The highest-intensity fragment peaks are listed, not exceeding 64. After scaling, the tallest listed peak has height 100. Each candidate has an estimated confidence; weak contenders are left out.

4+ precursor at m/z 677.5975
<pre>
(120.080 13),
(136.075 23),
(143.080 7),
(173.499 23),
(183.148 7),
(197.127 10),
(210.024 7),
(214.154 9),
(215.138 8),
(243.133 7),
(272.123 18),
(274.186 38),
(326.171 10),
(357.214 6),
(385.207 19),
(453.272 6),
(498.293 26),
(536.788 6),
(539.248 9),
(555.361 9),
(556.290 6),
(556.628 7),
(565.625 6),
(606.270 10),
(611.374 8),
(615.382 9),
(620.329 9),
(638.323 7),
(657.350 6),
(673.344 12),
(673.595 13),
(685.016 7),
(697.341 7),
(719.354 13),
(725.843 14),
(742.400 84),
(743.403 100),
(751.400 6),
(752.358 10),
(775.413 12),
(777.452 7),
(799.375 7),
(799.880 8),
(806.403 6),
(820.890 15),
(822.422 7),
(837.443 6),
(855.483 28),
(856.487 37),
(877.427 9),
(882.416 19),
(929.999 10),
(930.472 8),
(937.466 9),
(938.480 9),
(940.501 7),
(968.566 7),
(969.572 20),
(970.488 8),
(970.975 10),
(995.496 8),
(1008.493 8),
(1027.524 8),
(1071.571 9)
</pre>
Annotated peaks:
y2	274.186
y5	606.270
y6	719.354
y7	882.416
y8	995.496
y13(2+)	752.358
y14(2+)	820.890
y15(2+)	877.427
y17(2+)	970.488
y18(3+)	685.016
b5-17	539.248
b6-17	638.323
b7-17	751.400
b8-18	837.443
a2	214.154
precursor-17(4+)	673.344
imm. Y	136.075
precursor-17(4+) 13C	673.595
Best hit: QLANEVLSVLHGEQGHLYIC[Carbamidomethyl]GDVR (confidence 90%)
PTMs: carbamidomethylation on C20 | Bonds covered: 10 of 23 | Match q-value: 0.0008 | Measured neutral mass: 2706.361 Da | Stretches of unproven order: Q1-V6, S8-V9, G12-H16, C20-D22, V23-R24
Likely interfering peptide: AAELLLPAAAAWR (2+), giving b2 143.080, b3 272.123, b4 385.207, b5 498.293, b6 611.374, y7 742.400, y8 855.483, y9 968.566

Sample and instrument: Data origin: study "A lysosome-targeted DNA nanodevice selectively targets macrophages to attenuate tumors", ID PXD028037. Sample source (organism): Mus musculus. Cells lysed in 4% sodium deoxycholate, reduced with DTT, alkylated with iodoacetamide, trypsin digested overnight, SDC removed by TFA precipitation, desalted on Oasis HLB µElution plate; LC-MS/MS on Orbitrap Fusion Lumos. Protein cleavage by trypsin. Fragment spectra were generated by HCD and measured on Orbitrap Fusion Lumos.